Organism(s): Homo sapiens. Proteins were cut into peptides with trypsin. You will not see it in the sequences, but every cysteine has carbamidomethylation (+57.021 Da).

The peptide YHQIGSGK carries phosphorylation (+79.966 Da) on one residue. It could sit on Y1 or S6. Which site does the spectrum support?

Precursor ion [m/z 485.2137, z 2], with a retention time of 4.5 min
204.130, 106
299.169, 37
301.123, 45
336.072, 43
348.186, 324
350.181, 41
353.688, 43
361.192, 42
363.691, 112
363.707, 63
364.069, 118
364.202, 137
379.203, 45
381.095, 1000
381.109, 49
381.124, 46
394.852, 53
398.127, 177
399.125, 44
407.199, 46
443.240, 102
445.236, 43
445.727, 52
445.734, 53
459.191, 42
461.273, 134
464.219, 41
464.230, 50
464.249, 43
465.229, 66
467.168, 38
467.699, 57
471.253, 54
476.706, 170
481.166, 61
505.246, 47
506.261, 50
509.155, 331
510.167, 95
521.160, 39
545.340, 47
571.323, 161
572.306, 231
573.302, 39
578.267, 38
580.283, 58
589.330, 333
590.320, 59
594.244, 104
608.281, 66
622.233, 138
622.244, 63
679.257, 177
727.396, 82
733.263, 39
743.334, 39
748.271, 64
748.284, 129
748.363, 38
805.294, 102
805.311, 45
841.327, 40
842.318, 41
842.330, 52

Y1 fits b(2) at 381.095, b(3) at 509.155 and y(6) at 589.330; the alternative, S6, fails to. Modified at Y1: Y(ph)HQIGSGK.

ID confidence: 99%
Peak annotations: 299.169 internal-QIG | 348.186 y(4) | 381.095 b(2) | 461.273 y(5) | 476.706 precursor-NH3++ | 481.166 a(3) | 509.155 b(3) | 571.323 y(6)-H2O | 572.306 y(6)-NH3 | 589.330 y(6) | 594.244 a(4) | 622.233 b(4) | 679.257 b(5) | 748.284 b(6)-H2O | 805.311 b(7)-H2O